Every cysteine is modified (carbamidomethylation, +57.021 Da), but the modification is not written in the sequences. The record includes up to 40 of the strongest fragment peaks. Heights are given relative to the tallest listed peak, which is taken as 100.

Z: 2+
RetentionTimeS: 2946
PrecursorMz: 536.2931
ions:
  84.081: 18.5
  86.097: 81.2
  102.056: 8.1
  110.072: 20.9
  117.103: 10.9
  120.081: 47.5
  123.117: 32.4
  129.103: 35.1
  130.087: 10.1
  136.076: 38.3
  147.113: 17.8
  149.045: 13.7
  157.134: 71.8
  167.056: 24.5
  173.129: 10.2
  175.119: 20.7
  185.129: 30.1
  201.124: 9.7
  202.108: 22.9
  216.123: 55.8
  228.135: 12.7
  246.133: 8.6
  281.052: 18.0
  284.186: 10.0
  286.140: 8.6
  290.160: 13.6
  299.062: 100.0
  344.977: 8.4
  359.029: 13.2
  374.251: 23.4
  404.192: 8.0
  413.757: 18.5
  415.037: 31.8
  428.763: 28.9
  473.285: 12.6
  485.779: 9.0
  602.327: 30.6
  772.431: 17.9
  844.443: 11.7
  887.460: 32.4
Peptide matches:
  ALN[+0.9840]GIEIQGR, 99%
Monoisotopic mass: 1070.5720 Da; Backbone bonds with an ion: 5 of 9; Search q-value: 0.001; Protein: RNA recognition motif-containing protein (Esi_0080_0116, D7G7E1); Protein positions: 267-276; Organism: Ectocarpus siliculosus; Neutral mass: 1070.572 Da; Order not fixed by the main ion series: A1-L2, G4-I5, I7-G9
Ions assigned: 86.10 (L/I immonium), 102.06 (E immonium), 157.13 (a_2), 175.12 (y_1), 185.13 (b_2), 286.14 (int(LN[+0.9840]G)), 473.29 (y_4), 602.33 (y_5), 772.43 (y_7), 887.46 (y_8)

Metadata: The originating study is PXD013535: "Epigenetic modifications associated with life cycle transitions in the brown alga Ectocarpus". The sample under study is from Ectocarpus siliculosus. The sample: strain: Ec32; material: histones from isolated nuclei; extract: acid-extracted histones, SDS-PAGE gel band, protease digest. Peptides were generated by digestion with trypsin. Peptides were fragmented with HCD and the spectra were recorded on Q Exactive HF-X.